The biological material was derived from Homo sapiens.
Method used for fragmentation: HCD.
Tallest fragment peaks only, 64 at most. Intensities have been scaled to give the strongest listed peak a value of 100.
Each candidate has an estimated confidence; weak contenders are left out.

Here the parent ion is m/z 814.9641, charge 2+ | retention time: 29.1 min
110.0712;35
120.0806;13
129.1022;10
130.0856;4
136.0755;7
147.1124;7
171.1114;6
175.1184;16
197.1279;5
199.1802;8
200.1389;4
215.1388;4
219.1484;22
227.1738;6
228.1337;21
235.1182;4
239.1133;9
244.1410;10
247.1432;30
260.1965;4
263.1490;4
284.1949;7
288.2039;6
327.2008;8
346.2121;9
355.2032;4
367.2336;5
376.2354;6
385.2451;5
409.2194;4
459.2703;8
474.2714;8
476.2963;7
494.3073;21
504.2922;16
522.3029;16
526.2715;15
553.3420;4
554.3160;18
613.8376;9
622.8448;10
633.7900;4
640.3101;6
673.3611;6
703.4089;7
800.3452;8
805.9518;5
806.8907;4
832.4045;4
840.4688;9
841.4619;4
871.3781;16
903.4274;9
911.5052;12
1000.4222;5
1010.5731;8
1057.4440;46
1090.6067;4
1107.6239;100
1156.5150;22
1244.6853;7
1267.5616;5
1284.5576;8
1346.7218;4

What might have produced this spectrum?
GLLTHPVAHSGASILR
Conf.: 0.99
Competing matches: none

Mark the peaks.
110.0712 [imm H], 171.1114 [b2], 175.1184 [y1], 197.1279 [int PV], 199.1802 [int LL-CO], 215.1388 [int LT], 227.1738 [int LL], 235.1182 [int HP], 239.1133 [int TH], 284.1949 [b3], 288.2039 [y2], 367.2336 [b4-H2O], 385.2451 [b4], 494.3073 [a5], 504.2922 [b5-H2O], 522.3029 [b5], 554.3160 [y11++], 613.8376 [y12-H2O++], 622.8448 [y12++], 703.4089 [y7], 805.9518 [p-H2O++], 840.4688 [y8], 911.5052 [y9], 1010.5731 [y10], 1090.6067 [y11-NH3], 1107.6239 [y11], 1244.6853 [y12]

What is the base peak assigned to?
The m/z 1107.6239 peak is y11, meaning the last 11 residues (PVAHSGASILR), charge 1+.

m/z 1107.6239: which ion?
The peak at m/z 1107.6239 belongs to y11, i.e. the last 11 residues (PVAHSGASILR), charge 1+.

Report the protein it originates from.
Folylpolyglutamate synthase, mitochondrial (FPGS, Q05932), residues 543 to 558.